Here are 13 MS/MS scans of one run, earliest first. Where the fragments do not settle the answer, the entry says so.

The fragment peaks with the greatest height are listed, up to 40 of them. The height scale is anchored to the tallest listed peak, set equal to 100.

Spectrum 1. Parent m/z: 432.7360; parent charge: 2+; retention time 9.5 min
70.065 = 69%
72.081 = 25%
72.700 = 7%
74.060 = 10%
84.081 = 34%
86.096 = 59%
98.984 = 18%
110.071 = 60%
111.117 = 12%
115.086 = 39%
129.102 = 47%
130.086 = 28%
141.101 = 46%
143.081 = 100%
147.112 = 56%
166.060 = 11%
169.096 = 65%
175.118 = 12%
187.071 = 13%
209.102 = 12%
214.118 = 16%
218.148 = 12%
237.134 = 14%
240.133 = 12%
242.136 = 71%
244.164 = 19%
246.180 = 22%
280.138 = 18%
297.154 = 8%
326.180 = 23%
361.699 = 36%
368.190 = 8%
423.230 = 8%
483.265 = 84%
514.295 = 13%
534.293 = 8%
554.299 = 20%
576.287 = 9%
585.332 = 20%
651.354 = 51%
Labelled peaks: {"y_1 +R": 175.118, "y_5^2": 361.699, "b_2 +AA": 143.081, "b_5-H2O^2": 280.138, "a_2": 115.086, "Imm-L/I": 86.096}
Top candidate: AARDYLR 0.55

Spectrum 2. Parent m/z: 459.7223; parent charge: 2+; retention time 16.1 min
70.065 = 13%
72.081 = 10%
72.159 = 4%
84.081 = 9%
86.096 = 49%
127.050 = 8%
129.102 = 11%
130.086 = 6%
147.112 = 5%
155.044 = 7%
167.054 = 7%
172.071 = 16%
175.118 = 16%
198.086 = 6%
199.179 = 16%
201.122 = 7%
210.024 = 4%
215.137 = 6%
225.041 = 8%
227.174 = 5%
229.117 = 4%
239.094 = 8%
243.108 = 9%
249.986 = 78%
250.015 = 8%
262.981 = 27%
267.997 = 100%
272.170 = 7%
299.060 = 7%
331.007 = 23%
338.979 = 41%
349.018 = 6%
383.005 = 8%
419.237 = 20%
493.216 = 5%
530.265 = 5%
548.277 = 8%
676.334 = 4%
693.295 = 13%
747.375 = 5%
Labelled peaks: {"y_1 +R": 175.118, "y_3 +PF": 419.237, "y_4 +E": 548.277, "y_5 +Q": 676.334, "y_6 +A": 747.375, "b_2 +GN": 172.071, "b_3 +A": 243.108, "y_4-H2O": 530.265, "b_2-NH3": 155.044, "Imm-P": 70.065}
Top candidate: GNAQEPFR 0.99
Mods: none

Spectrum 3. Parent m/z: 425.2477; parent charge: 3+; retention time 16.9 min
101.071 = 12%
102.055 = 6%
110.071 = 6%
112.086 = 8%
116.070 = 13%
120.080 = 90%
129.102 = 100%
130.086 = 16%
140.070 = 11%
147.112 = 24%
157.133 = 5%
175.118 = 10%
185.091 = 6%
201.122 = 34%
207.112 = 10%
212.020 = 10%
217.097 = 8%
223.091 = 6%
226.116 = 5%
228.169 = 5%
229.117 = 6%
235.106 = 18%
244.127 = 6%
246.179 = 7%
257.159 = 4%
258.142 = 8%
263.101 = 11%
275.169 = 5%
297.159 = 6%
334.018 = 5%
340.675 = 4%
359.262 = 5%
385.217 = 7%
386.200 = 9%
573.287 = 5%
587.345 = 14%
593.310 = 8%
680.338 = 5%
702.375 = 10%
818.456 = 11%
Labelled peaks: {"y_1 +K": 147.112, "y_2 +V": 246.179, "y_3 +I": 359.262, "y_7": 818.456, "b_2 +VK": 228.169, "y_1-H2O": 129.102, "y_1-NH3": 130.086, "Imm-E": 102.055}
Top candidate: VKDLSEDKIVK 0.90
Mods: none

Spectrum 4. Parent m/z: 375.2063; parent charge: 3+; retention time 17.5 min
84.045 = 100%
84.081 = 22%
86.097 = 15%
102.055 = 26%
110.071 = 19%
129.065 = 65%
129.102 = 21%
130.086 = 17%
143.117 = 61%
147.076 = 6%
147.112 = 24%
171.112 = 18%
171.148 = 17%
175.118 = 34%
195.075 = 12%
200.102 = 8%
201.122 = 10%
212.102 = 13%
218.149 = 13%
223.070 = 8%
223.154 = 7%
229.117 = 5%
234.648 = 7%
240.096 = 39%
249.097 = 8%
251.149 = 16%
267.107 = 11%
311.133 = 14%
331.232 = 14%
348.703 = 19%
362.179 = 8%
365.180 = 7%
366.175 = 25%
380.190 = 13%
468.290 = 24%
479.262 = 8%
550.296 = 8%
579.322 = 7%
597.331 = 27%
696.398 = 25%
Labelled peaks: {"y_1 +K": 147.112, "y_2 +A": 218.149, "y_3 +L": 331.232, "y_4 +H": 468.290, "y_4^2": 234.648, "y_5 +E": 597.331, "y_6 +V": 696.398, "y_6^2": 348.703, "y_1-H2O": 129.102, "y_1-NH3": 130.086, "y_2-NH3": 201.122, "y_5-H2O": 579.322, "b_2-H2O": 240.096, "b_3-H2O": 311.133, "a_1": 102.055, "internal-EHL-H2O": 362.179, "internal-VEH": 366.175, "internal-EHL": 380.190, "Imm-E-H2O": 84.045, "Imm-K-NH3": 84.081, "Imm-L/I": 86.097, "Imm-H": 110.071}
Top candidate: EQAVVEHLAK 0.99
Mods: none

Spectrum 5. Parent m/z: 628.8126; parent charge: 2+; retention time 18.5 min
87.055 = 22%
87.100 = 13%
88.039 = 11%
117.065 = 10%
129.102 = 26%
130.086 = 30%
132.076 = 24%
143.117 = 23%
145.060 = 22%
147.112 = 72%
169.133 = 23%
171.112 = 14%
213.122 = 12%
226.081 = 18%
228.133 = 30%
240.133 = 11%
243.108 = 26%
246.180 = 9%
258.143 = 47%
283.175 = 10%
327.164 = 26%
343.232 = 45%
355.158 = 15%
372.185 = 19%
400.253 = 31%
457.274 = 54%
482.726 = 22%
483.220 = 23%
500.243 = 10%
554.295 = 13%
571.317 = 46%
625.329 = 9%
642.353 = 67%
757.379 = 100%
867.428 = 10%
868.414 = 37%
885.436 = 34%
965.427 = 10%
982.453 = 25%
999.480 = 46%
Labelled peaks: {"y_1 +K": 147.112, "y_2 +V": 246.180, "y_3 +P": 343.232, "y_4 +G": 400.253, "y_5 +G": 457.274, "y_6 +N": 571.317, "y_7 +A": 642.353, "y_8 +D": 757.379, "y_9 +Q": 885.436, "y_10 +N": 999.480, "b_2 +SG": 145.060, "b_3 +L": 258.143, "b_4 +N": 372.185, "b_5 +Q": 500.243, "y_1-H2O": 129.102, "y_1-NH3": 130.086, "y_6-NH3": 554.295, "y_7-NH3": 625.329, "y_9-H2O": 867.428, "y_9-NH3": 868.414, "y_10-NH3": 982.453, "b_3-H2O": 240.133, "b_4-NH3": 355.158, "b_5-NH3": 483.220, "a_2": 117.065, "internal-GL-CO": 143.117, "internal-GL": 171.112, "internal-LN": 228.133, "internal-NQ": 243.108, "Imm-N": 87.055, "Imm-D": 88.039}
Top candidate: SGLNQDANGGPVK 0.99
Mods: none

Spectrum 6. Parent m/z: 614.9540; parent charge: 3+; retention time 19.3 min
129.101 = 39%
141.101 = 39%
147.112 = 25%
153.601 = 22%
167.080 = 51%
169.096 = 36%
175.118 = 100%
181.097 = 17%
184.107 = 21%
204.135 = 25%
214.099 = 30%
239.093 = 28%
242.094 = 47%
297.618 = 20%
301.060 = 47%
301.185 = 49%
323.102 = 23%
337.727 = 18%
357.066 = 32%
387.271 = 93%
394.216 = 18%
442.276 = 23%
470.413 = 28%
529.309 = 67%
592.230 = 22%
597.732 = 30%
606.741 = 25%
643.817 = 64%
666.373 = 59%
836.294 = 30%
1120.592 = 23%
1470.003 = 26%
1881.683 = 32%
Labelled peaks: {"y_1 +R": 175.118, "y_4 +PAV": 442.276, "y_5 +S": 529.309, "y_6 +H": 666.373, "y_12^2": 643.817, "b_2-H2O": 242.094}
Top candidate: QMEPAPAGEEHHSPAVR 0.90
Mods: none

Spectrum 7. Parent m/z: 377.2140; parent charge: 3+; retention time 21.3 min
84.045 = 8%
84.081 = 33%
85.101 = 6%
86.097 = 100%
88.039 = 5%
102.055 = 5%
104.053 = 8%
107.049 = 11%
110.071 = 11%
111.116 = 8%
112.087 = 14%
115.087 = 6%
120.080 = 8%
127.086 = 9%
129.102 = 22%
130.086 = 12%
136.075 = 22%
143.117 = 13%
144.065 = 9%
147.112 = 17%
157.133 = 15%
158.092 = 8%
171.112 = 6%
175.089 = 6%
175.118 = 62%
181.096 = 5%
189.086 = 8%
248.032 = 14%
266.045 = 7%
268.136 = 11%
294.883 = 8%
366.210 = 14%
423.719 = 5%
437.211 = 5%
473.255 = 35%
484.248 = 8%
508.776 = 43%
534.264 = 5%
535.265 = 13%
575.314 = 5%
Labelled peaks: {"y_1 +R": 175.118, "y_5": 575.314, "y_6^2 +R": 366.210, "y_7^2 +D": 423.719, "y_8^2 +V": 473.255, "y_9^2 +A": 508.776, "y_1-NH3": 158.092, "a_2": 157.133, "internal-AV-CO": 143.117, "internal-AV": 171.112, "Imm-E-H2O": 84.045, "Imm-L/I": 86.097, "Imm-D": 88.039, "Imm-E": 102.055, "Imm-R-NH3": 112.087}
Top candidate: LAVDREAVTR 0.99
Mods: none

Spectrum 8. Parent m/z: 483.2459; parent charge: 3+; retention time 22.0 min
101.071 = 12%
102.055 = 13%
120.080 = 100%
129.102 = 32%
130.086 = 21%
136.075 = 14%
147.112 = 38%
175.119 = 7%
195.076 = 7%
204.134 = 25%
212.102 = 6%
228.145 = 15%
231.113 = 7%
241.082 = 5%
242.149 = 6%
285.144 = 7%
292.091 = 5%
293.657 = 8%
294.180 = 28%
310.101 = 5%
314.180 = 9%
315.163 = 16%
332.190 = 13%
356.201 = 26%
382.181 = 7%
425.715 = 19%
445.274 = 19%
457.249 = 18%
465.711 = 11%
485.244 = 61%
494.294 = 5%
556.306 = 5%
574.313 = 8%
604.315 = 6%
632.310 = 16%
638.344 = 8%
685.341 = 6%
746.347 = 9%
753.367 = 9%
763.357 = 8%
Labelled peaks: {"y_1 +K": 147.112, "y_2 +G": 204.134, "y_3 +Q": 332.190, "y_4 +L": 445.274, "y_5 +E": 574.313, "b_2 +RA": 228.145, "b_3 +Q": 356.201, "b_4 +E": 485.244, "b_5 +F": 632.310, "b_6 +N": 746.347, "y_1-H2O": 129.102, "y_1-NH3": 130.086, "y_3-H2O": 314.180, "y_3-NH3": 315.163, "y_5-H2O": 556.306, "y_6-NH3": 685.341, "a_4": 457.249, "a_5": 604.315, "internal-LQ": 242.149, "Imm-Q": 101.071, "Imm-E": 102.055, "Imm-F": 120.080}
Top candidate: RAQEFNQELQGK 0.99
Mods: none

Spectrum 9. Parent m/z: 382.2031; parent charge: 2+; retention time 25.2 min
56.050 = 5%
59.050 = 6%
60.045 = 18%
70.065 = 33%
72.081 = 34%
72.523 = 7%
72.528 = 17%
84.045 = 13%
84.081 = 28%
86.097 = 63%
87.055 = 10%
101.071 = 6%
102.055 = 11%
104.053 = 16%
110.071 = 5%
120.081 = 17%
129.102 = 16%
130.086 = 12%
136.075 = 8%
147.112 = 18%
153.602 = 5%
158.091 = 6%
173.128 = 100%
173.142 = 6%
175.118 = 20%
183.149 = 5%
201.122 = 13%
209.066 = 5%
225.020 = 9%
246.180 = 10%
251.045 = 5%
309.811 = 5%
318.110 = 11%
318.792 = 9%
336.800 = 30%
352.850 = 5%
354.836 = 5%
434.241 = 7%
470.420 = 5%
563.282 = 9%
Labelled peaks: {"y_1 +K": 147.112, "y_2 +V": 246.180, "y_4 +GM": 434.241, "y_5 +E": 563.282, "b_2 +SL": 201.122, "y_1-H2O": 129.102, "y_1-NH3": 130.086, "a_1": 60.045, "a_2": 173.128, "internal-EGM": 318.110, "Imm-V": 72.081, "Imm-E-H2O": 84.045, "Imm-K-NH3": 84.081, "Imm-L/I": 86.097, "Imm-E": 102.055, "Imm-M": 104.053}
Top candidate: SLEGMVK 0.95
Mods: none

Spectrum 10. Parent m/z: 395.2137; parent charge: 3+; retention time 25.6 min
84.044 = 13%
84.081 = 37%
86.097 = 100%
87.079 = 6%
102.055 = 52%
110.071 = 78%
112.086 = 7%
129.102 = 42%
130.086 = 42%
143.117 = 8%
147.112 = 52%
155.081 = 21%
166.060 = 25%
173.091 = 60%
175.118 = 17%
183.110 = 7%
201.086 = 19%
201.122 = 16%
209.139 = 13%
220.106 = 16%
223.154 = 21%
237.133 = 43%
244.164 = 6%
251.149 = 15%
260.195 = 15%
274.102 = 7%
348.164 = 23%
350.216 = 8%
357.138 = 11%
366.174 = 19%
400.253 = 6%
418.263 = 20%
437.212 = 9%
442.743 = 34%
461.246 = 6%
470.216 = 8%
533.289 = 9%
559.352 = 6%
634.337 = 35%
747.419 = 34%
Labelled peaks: {"y_1 +K": 147.112, "y_2 +I": 260.195, "y_4 +GT": 418.263, "y_5 +D": 533.289, "y_6 +T": 634.337, "y_7 +I": 747.419, "y_8^2 +H": 442.743, "b_2 +AE": 201.086, "b_4 +VH": 437.212, "y_1-H2O": 129.102, "y_1-NH3": 130.086, "y_4-H2O": 400.253, "y_4-NH3^2": 201.122, "a_2": 173.091, "internal-VH-CO": 209.139, "internal-HI-CO": 223.154, "internal-VH": 237.133, "internal-HI": 251.149, "internal-TDG": 274.102, "internal-EVH-H2O": 348.164, "internal-VHI": 350.216, "internal-EVH": 366.174, "Imm-E-H2O": 84.044, "Imm-K-NH3": 84.081, "Imm-L/I": 86.097, "Imm-E": 102.055, "Imm-H": 110.071}
Top candidate: AEVHITDGTIK 0.99
Mods: none

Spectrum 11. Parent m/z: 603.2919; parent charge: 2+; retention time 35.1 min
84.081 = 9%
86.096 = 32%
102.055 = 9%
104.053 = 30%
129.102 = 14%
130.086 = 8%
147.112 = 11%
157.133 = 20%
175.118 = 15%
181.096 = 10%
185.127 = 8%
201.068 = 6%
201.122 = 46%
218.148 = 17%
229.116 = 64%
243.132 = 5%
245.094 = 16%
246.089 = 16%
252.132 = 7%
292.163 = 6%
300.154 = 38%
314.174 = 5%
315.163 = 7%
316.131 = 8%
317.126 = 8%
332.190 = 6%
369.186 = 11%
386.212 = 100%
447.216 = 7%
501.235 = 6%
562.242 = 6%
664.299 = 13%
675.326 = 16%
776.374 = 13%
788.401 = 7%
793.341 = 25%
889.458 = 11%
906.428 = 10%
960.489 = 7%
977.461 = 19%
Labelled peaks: {"y_1 +K": 147.112, "y_3 +QG": 332.190, "y_4 +D": 447.216, "y_5 +D": 562.242, "y_6 +L": 675.326, "y_7 +I": 788.401, "y_8 +T": 889.458, "y_9 +A": 960.489, "b_2 +MN": 246.089, "b_3 +A": 317.126, "y_1-H2O": 129.102, "y_1-NH3": 130.086, "y_3-NH3": 315.163, "Imm-K-NH3": 84.081, "Imm-L/I": 86.096, "Imm-M": 104.053}
Top candidate: MNATILDDQGK 0.99
Mods: none
Looks chimeric with: VEAIEYDPNR (2+, m/z 603.29): y_1 175.118, b_2 229.116, b_3 300.154, y_3 386.212, y_4 501.235, y_5 664.299, y_6 793.341, y_7 906.428, y_8 977.461

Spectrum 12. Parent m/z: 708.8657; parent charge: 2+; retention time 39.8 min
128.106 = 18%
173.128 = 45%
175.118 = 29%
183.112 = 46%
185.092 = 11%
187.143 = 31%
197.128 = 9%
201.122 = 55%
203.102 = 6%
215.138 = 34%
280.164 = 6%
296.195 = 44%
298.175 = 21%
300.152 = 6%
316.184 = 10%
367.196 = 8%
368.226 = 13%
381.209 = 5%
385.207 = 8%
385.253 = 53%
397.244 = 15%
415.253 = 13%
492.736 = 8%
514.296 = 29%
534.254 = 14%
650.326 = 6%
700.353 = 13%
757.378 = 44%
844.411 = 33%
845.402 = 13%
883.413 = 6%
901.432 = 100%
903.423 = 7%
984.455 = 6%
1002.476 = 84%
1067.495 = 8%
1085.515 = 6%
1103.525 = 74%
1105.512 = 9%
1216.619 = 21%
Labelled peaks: {"y_1 +R": 175.118, "y_3 +PL": 385.253, "y_4 +E": 514.296, "y_6 +GE": 700.353, "y_7 +G": 757.378, "y_8 +S": 844.411, "y_9 +G": 901.432, "y_10 +T": 1002.476, "y_11 +T": 1103.525, "y_12 +L": 1216.619, "b_2 +VT": 201.122, "b_4 +LT": 415.253, "y_3-NH3": 368.226, "y_9-H2O": 883.413, "y_10-H2O^2": 492.736, "y_11-H2O": 1085.515, "y_13-H2O^2": 650.326, "b_2-H2O": 183.112, "b_3-H2O": 296.195, "b_4-H2O": 397.244, "a_2": 173.128, "internal-TT-H2O": 185.092, "internal-TL-CO": 187.143, "internal-TL-H2O": 197.128, "internal-TT": 203.102, "internal-TL": 215.138, "internal-TLT-H2O": 298.175, "internal-TLT": 316.184}
Top candidate: VTLTTGSGGEEPLR 0.99
Mods: none

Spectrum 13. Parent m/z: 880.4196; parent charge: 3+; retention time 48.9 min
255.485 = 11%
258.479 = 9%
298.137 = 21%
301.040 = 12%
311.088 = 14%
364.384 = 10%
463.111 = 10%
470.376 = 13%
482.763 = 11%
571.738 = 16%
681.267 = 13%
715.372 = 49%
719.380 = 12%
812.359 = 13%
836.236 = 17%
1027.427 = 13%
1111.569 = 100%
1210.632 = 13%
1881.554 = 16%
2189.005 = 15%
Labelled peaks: {"y_7": 715.372, "y_11": 1111.569, "y_12 +V": 1210.632, "b_8": 812.359, "b_10 +SQ": 1027.427, "b_11^2 +D": 571.738, "b_7-H2O": 681.267, "internal-PAE": 298.137}
Top candidate: GSHSNESLSQDSTVVPAEVPAATAER 0.60

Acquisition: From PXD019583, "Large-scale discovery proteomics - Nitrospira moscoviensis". Sampled organism(s): Nitrospira moscoviensis. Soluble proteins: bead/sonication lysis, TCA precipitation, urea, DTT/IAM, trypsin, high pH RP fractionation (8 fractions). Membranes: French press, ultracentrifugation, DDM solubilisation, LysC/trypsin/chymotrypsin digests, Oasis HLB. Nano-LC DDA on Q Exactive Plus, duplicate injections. Sample details: run type: fraction series; strain: M-1; genome: NZ_CP011801.1; material: cells; medium: NOB mineral salts medium with nitrite; setting: membrane bioreactor, steady state; extract: soluble protein fraction, high pH reversed-phase fractionated; fraction: high pH fraction 2. Digestion protease: trypsin.